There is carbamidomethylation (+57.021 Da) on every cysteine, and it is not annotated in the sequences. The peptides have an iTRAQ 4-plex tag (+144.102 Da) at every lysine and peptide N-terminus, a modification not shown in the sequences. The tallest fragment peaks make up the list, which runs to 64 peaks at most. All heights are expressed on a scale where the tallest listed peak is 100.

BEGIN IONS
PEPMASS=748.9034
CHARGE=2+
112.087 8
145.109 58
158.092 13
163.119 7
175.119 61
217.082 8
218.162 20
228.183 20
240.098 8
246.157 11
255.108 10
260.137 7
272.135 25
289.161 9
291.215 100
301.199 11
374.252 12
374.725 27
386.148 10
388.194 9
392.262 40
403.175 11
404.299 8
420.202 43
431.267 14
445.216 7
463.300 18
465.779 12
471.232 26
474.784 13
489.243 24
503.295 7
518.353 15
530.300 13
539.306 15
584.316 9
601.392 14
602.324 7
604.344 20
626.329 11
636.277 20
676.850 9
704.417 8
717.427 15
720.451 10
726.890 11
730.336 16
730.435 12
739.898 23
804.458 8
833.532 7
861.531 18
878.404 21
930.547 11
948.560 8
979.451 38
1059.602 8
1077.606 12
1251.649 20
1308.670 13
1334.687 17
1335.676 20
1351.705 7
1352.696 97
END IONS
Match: TKTEISEMNR, probability 99%
Precursor mass error: +1.0 ppm
Backbone bonds with an ion: 8 of 9
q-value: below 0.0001
Source protein: Keratin, type II cytoskeletal 8 (Krt8, P11679)
Peak labels: 112.087 -> Imm-R-NH3; 145.109 -> intact tag; 158.092 -> y1-NH3; 175.119 -> y1; 217.082 -> int. SE; 218.162 -> a1; 246.157 -> b1; 272.135 -> y2-NH3; 289.161 -> y2; 374.252 -> int. KT; 403.175 -> y3-NH3; 420.202 -> y3; 431.267 -> b5^2+; 465.779 -> b6-H2O^2+; 474.784 -> b6^2+; 503.295 -> int. KTE; 518.353 -> b2; 530.300 -> b7-H2O^2+; 539.306 -> b7^2+; 601.392 -> b3-H2O; 626.329 -> y9^2+; 636.277 -> y5; 730.435 -> b4-H2O; 739.898 -> parent-H2O^2+; 833.532 -> a5; 861.531 -> b5; 878.404 -> y7; 930.547 -> b6-H2O; 948.560 -> b6; 979.451 -> y8; 1059.602 -> b7-H2O; 1077.606 -> b7; 1251.649 -> y9

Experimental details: The sample is from Mus musculus. Experimental condition: material: sperm; itraq mix: Cmtm4 knockout and wild type. The proteins underwent trypsin digestion. Tandem mass spectra were obtained on Q Exactive.